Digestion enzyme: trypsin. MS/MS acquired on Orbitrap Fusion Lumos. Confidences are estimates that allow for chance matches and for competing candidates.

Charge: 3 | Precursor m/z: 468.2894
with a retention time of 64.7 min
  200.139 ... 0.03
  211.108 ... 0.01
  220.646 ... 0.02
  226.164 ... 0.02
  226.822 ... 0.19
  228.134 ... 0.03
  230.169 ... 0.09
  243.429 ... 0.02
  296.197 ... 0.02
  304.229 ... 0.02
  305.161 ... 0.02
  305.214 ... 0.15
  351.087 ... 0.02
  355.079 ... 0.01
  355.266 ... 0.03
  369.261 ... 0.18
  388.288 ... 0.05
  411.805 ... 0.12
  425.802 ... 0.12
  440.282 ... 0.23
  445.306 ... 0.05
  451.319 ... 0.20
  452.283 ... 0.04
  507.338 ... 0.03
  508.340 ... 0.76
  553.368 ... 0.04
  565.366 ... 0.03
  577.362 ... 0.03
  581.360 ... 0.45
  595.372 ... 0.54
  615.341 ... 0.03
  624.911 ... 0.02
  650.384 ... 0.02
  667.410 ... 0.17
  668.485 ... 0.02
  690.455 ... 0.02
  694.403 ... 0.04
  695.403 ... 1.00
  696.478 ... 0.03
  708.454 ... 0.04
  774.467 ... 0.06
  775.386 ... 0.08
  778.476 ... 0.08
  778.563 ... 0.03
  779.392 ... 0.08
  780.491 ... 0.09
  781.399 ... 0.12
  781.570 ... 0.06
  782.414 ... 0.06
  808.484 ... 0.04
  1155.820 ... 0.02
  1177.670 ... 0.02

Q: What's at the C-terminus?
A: K (lysine).

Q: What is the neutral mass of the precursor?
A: 1401.846 Da. Working: subtract the proton mass 1.00728 from the m/z, then multiply by 3.

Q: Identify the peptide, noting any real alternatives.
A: {"[TMTpro]-YLNLSGK[TMTpro]": "95%"}

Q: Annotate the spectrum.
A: y1 (451.32), y1++ (226.16), y2 (508.34), y3 (595.37), y4 (708.45), b2 (581.36), b3 (695.40), b4 (808.48), y3-H2O (577.36), a1 (440.28), a2 (553.37), a3 (667.41), a4 (780.49), int LN-CO (200.14), int LN (228.13), intact tag (305.21)

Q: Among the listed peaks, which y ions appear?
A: y1, y2, y3 and y4.

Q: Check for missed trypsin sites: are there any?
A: Missed sites: 0.